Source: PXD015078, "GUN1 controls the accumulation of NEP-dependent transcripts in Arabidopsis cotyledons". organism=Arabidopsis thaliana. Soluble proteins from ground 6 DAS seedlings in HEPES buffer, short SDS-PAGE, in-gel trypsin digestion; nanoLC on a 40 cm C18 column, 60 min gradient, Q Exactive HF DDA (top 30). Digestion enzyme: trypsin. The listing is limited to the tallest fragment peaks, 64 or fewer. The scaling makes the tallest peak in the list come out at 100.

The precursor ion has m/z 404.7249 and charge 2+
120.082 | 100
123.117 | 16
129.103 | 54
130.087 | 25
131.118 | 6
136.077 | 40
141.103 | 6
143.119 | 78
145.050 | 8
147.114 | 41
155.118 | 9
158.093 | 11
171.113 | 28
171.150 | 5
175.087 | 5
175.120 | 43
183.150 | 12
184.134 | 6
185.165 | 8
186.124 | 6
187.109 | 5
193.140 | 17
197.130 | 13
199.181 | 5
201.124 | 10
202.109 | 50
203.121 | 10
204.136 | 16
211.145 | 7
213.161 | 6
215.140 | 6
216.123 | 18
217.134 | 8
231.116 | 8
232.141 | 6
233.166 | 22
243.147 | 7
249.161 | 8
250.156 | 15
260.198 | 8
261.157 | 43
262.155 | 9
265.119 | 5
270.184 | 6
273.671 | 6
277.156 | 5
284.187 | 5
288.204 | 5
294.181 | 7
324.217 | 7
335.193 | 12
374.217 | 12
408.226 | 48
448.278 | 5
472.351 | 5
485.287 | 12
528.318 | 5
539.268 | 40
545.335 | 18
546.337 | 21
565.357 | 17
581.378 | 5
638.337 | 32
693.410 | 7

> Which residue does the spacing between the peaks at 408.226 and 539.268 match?
Subtraction gives 131.042, which matches the residue mass of methionine (M) (131.040).

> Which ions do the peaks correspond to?
Imm-F (120.082); a2 (143.119); y1-H2O (129.103); y4 (408.226); y3 (261.157); y1 (147.114); y5 (539.268); y6 (638.337); b2 (171.113); y1-NH3 (130.087); y2 (204.136); int(VM-CO) (203.121); int(LV-CO) (185.165); int(VM) (231.116); y3-H2O (243.147); int(LV) (213.161); y2-H2O (186.124); b3 (270.184); y2-NH3 (187.109)

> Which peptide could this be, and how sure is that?
GLVMFGGK 99%